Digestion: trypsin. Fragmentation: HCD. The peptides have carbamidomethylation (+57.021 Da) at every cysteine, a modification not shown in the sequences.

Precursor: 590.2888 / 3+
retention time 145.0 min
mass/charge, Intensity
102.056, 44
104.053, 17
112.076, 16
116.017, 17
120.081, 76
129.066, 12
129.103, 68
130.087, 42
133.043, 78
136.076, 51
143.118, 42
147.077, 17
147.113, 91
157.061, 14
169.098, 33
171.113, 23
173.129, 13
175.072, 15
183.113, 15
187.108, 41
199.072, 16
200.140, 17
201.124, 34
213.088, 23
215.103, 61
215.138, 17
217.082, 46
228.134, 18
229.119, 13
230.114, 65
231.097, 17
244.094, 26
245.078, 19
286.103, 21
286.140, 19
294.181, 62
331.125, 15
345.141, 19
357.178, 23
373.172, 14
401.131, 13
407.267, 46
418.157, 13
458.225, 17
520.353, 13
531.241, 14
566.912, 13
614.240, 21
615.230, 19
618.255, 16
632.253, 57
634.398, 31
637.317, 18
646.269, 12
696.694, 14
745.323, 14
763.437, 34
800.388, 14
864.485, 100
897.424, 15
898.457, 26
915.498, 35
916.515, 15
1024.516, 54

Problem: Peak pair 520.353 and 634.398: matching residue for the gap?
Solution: Gap 114.045: asparagine (N), residue mass 114.043.

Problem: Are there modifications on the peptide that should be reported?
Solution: No, none to report.

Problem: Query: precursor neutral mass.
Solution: Applying (m/z − 1.00728) × 3 yields 1767.845 Da.

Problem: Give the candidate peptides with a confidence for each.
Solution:
1. VDSSENLCTENILFK (high)

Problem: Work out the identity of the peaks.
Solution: {"864.485": "y7", "147.113": "y1", "133.043": "immonium C(cam)", "120.081": "immonium F", "129.103": "y1-H2O", "294.181": "y2", "215.103": "b2", "632.253": "b6", "1024.516": "y8", "407.267": "y3", "217.082": "int SE", "102.056": "immonium E", "130.087": "y1-NH3", "187.108": "a2", "763.437": "y6", "634.398": "y5", "244.094": "int EN", "357.178": "int ENL", "213.088": "int TE-H2O", "614.240": "b6-H2O", "615.230": "b6-NH3", "345.141": "int TEN", "228.134": "int NL", "147.077": "int SS-CO", "200.140": "int NL-CO", "231.097": "int TE", "458.225": "int TENI", "199.072": "int SE-H2O", "331.125": "int SEN", "175.072": "int SS", "157.061": "int SS-H2O", "520.353": "y4", "418.157": "int SSEN"}

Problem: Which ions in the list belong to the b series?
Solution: b2 and b6.